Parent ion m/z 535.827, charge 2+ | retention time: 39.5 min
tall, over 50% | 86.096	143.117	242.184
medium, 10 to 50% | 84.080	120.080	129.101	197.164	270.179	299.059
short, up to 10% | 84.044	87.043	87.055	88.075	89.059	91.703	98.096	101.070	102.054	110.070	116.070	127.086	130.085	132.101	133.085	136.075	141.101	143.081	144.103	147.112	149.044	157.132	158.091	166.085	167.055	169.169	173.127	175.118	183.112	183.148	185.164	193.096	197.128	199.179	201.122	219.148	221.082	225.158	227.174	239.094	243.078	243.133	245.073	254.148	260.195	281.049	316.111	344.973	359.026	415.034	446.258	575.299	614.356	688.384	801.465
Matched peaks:
| m/z | ion |
|---|---|
| 147.112 | y1 +K |
| 260.195 | y2 +L |
| 446.258 | y4 +GE |
| 575.299 | y5 +E |
| 688.384 | y6 +L |
| 801.465 | y7 +I |
| 270.179 | b2 +[Carbamidomethyl]-LV |
| 129.101 | y1-H2O |
| 130.085 | y1-NH3 |
| 143.117 | a1 |
| 242.184 | a2 |
| 199.179 | int IL-CO |
| 227.174 | int IL |
| 243.133 | int LE |
| 316.111 | int EGE |
| 84.044 | E-H2O immonium |
| 84.080 | K-NH3 immonium |
| 86.096 | L/I immonium |
| 102.054 | E immonium |
Likeliest peptide: [Carbamidomethyl]-LVILEGELK 75%

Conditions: Experimental condition: genotype: wild type. Protease: trypsin. Fragmentation | HCD.